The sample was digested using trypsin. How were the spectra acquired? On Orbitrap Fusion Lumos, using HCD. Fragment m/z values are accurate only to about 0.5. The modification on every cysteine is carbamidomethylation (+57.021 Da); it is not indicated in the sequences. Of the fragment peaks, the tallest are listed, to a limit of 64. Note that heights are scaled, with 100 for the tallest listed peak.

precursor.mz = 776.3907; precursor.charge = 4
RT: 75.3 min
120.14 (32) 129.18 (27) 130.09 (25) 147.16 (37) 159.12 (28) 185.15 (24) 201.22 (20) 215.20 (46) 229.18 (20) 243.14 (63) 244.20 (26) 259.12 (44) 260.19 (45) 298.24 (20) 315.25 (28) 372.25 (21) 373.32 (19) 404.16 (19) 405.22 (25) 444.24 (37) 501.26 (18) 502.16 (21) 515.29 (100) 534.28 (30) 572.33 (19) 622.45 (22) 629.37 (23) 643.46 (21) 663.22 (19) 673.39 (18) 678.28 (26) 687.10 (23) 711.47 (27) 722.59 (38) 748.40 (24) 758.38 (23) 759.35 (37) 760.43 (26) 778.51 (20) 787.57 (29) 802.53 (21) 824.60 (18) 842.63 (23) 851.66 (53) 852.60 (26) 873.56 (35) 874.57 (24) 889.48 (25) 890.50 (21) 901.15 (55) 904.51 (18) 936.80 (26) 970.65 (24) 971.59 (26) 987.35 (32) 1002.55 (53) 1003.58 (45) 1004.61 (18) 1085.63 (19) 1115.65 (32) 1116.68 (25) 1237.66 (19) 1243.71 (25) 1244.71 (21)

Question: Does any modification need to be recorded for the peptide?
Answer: No, nothing to report.

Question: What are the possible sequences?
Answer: LEMEKEELQTAVEEAEGALEAEEGKVLK
Confidence in the match: 99%
Lower-ranked matches: n/a

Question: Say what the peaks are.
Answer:
- 129.18: y(1)-H2O
- 147.16: y(1)
- 215.20: a(2)
- 243.14: b(2)
- 260.19: y(2)
- 622.45: y(12)++
- 673.39: y(6)
- 687.10: y(13)++
- 722.59: y(14)++
- 802.53: y(7)
- 842.63: y(16)-H2O++
- 851.66: y(16)++
- 873.56: y(8)
- 874.57: y(8) isotope
- 889.48: b(7)
- 901.15: y(17)++
- 936.80: y(18)++
- 987.35: y(19)++
- 1002.55: y(9) or b(8)
- 1115.65: y(10)
- 1116.68: y(10) isotope
- 1243.71: y(12)
- 1244.71: y(12) isotope

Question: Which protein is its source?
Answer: Myosin heavy chain (A0A913XA98), residues 1519 to 1546 (not unique: other genes encoding it, 1).

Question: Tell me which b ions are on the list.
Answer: b2 and b7.